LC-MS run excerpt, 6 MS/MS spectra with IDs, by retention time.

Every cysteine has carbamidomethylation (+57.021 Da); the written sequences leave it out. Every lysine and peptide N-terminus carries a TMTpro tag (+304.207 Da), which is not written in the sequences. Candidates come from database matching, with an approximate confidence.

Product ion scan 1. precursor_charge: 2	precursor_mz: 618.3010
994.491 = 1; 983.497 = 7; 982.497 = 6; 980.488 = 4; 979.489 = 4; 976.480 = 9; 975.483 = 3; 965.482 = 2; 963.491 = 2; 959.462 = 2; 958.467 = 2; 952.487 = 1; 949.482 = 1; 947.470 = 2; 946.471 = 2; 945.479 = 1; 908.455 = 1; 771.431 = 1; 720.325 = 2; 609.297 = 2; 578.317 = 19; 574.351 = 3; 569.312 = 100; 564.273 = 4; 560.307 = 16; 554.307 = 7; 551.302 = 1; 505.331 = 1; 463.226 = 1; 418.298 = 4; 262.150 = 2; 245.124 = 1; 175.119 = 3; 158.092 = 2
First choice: LSS[Phospho]TNSSR
Match confidence: strong
Modified residues: phosphorylation on S3
Formula: C40[13C]7H84N13[15N]2O21P
Bond coverage: 6 of 7
Observed mass: 1234.587 Da
Explained peaks:
175.119  y1
262.150  y2
463.226  y4
564.273  y5
418.298  b1
505.331  b2
158.092  y1-NH3
245.124  y2-NH3
720.325  y7-H3PO4
574.351  b3-H3PO4
569.312  parent-H3PO4 2+
609.297  parent-H2O 2+

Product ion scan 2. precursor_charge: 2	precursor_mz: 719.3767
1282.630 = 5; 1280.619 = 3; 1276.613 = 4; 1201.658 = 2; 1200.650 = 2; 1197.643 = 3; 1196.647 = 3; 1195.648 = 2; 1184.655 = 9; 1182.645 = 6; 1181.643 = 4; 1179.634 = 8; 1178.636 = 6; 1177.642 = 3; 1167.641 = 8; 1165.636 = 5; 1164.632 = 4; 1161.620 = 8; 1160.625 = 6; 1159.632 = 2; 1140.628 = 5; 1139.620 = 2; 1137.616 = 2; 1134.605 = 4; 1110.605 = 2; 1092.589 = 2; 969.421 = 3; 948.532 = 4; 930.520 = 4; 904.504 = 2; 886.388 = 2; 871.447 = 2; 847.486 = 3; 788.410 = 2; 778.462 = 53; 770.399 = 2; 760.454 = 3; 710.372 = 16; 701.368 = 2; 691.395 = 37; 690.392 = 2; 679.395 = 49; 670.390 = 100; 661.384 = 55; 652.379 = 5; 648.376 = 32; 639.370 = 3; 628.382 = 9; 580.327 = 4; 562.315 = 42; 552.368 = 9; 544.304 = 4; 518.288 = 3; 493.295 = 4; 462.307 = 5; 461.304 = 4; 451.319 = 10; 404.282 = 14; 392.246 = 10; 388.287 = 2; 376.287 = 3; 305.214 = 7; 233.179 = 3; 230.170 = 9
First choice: STS[Phospho]PETK
Match confidence: very strong
Modified residues: phosphorylation on S3
Formula: C46[13C]14H103N10[15N]4O23P
Bond coverage: 5 of 6
Observed mass: 1436.739 Da
Explained peaks:
451.319  y1
552.368  y2
778.462  y4
392.246  b1
493.295  b2
886.388  b5
760.454  y4-H2O
847.486  y5-H3PO4
948.532  y6-H3PO4
562.315  b3-H3PO4
788.410  b5-H3PO4
969.421  b6-H2O
670.390  parent-H3PO4 2+
710.372  parent-H2O 2+
305.214  intact tag

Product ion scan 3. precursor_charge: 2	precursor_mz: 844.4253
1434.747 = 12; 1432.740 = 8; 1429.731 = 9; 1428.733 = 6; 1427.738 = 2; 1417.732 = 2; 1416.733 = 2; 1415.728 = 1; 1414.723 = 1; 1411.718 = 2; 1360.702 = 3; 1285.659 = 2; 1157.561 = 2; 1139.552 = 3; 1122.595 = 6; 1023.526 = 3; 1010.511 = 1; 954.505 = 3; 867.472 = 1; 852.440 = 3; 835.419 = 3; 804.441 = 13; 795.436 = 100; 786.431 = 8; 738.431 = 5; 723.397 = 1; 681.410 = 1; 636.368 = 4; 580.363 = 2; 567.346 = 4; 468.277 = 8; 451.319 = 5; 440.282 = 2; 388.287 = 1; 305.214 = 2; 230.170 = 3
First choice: YVS[Phospho]SEGTEK
Match confidence: very strong
Modified residues: phosphorylation on S3
Formula: C58[13C]14H117N12[15N]4O27P
Bond coverage: 8 of 8
Observed mass: 1686.836 Da
Explained peaks:
451.319  y1
580.363  y2
681.410  y3
738.431  y4
867.472  y5
954.505  y6
468.277  b1
567.346  b2
1023.526  y7-H3PO4
1122.595  y8-H3PO4
636.368  b3-H3PO4
723.397  b4-H3PO4
852.440  b5-H3PO4
1010.511  b7-H3PO4
1139.552  b8-H3PO4
440.282  a1
795.436  parent-H3PO4 2+
835.419  parent-H2O 2+
305.214  intact tag

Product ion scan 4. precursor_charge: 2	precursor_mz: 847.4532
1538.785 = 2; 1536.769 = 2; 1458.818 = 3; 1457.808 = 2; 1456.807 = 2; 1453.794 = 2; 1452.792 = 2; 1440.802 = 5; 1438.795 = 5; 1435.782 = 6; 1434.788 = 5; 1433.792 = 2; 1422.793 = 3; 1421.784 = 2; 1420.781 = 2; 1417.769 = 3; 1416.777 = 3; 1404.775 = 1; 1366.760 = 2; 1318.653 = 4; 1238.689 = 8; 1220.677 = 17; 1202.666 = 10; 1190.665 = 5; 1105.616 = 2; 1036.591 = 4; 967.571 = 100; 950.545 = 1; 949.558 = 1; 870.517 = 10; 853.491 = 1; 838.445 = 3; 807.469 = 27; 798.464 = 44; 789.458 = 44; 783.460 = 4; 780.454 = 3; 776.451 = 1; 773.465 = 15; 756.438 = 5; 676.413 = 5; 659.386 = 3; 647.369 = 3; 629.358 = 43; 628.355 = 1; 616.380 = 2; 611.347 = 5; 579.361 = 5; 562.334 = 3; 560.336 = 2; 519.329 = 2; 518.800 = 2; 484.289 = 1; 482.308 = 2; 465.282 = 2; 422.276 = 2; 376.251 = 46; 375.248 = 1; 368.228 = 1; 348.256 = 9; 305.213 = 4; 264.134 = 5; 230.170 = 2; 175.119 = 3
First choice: APSS[Phospho]PPPPPPPLR
Match confidence: very strong
Modified residues: phosphorylation on S4
Formula: C69[13C]7H122N17[15N]2O22P
Bond coverage: 9 of 12
Observed mass: 1692.892 Da
Explained peaks:
175.119  y1
482.308  y4
579.361  y5
676.413  y6
773.465  y7
870.517  y8
967.571  y9
484.289  y9 2+
1318.653  y12
376.251  b1
560.336  b3
368.228  y3-NH3
465.282  y4-NH3
562.334  y5-NH3
659.386  y6-NH3
756.438  y7-NH3
853.491  y8-NH3
950.545  y9-NH3
1036.591  y10-H3PO4
518.800  y10-H3PO4 2+
1220.677  y12-H3PO4
629.358  b4-H3PO4
348.256  a1
798.464  parent-H3PO4 2+
838.445  parent-H2O 2+
305.213  intact tag

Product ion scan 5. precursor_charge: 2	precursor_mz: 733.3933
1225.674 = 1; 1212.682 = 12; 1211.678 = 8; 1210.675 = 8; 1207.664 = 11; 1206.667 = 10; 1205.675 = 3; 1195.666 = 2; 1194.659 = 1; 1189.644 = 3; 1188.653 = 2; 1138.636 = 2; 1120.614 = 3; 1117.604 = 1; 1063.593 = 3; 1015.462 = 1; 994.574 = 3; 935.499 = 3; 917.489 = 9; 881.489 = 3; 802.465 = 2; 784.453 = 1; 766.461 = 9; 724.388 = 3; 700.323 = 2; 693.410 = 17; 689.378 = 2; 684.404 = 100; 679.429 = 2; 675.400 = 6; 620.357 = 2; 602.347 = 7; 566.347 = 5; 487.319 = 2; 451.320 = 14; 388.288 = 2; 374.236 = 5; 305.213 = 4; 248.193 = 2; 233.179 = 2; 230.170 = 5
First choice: S[Phospho]LDSIDK
Match confidence: strong
Other possibilities: S[Phospho]LDSLDK (very weak)
I/L variants: identical fragment masses.
Modified residues: phosphorylation on S1
Formula: C48[13C]14H107N10[15N]4O23P
Bond coverage: 6 of 6
Observed mass: 1464.772 Da
Explained peaks (top candidate):
451.320  y1
566.347  y2
679.429  y3
766.461  y4
881.489  y5
994.574  y6
700.323  b3
1015.462  b6
487.319  b2-H3PO4
602.347  b3-H3PO4
689.378  b4-H3PO4
802.465  b5-H3PO4
917.489  b6-H3PO4
684.404  parent-H3PO4 2+
724.388  parent-H2O 2+
305.213  intact tag

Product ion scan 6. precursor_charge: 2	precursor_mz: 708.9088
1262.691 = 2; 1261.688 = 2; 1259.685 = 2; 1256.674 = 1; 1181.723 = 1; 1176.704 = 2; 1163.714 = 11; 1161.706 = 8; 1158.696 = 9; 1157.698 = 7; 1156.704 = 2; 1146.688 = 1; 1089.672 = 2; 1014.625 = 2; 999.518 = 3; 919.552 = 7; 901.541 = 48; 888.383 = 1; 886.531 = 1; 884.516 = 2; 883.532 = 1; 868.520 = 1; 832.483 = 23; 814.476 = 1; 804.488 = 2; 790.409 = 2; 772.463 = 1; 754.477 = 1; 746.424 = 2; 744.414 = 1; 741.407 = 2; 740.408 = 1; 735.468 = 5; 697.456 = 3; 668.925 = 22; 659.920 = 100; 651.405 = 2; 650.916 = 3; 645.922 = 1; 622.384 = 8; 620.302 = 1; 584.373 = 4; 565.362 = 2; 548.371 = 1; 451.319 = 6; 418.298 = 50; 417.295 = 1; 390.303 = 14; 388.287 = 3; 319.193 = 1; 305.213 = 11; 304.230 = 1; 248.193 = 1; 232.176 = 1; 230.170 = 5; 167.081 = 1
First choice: LPS[Phospho]LGNK
Match confidence: very strong
Modified residues: phosphorylation on S3
Formula: C48[13C]14H108N11[15N]4O19P
Bond coverage: 5 of 6
Observed mass: 1415.803 Da
Explained peaks:
451.319  y1
565.362  y2
622.384  y3
735.468  y4
999.518  y6
418.298  b1
804.488  y5-H3PO4
901.541  y6-H3PO4
584.373  b3-H3PO4
697.456  b4-H3PO4
754.477  b5-H3PO4
868.520  b6-H3PO4
390.303  a1
659.920  parent-H3PO4 2+
305.213  intact tag

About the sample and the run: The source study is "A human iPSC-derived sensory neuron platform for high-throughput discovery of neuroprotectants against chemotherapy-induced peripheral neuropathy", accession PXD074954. Source species: Homo sapiens. Sample details: run type: fraction series; extract: Fe-NTA phosphopeptide enrichment; fraction: 14. The protease here was trypsin. Acquisition details: instrument Orbitrap Ascend, fragmentation HCD.